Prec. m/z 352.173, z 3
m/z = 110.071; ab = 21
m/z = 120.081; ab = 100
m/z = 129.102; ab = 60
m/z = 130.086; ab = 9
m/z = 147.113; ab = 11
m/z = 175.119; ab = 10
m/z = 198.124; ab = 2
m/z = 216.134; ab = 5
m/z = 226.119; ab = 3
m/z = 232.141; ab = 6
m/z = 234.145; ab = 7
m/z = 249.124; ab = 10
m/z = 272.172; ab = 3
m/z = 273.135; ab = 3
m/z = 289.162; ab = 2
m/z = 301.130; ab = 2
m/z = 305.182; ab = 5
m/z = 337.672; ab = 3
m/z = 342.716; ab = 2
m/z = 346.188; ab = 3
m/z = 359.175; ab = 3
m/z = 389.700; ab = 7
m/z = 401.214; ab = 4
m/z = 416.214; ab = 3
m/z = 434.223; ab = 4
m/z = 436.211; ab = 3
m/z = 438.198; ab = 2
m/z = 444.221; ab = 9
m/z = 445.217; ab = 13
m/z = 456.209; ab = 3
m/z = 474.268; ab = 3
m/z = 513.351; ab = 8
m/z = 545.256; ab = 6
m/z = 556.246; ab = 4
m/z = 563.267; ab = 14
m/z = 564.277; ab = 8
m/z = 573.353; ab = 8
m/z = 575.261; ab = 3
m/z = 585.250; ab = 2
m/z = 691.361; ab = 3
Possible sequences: {"FESKEEASK": "high"}
PTMs: none
Formula: C45H71N11O18
Theoretical neutral mass: 1053.4979 Da
Share of listed intensity explained: 71%
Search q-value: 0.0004
Stretches of unproven order: F1-E2
Peak annotations: 120.081 imm. F; 129.102 y1-H2O; 130.086 y1-NH3; 147.113 y1; 216.134 y2-H2O; 234.145 y2; 249.124 a2; 273.135 y5-H2O²⁺; 305.182 y3; 337.672 y6-NH3²⁺; 346.188 y6²⁺; 389.700 y7²⁺; 416.214 y4-H2O; 434.223 y4; 445.217 y8-H2O²⁺; 545.256 y5-H2O; 563.267 y5; 691.361 y6

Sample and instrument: Proteins were digested with trypsin. Instrument used: Orbitrap Exploris 480. Fragmentation used: HCD.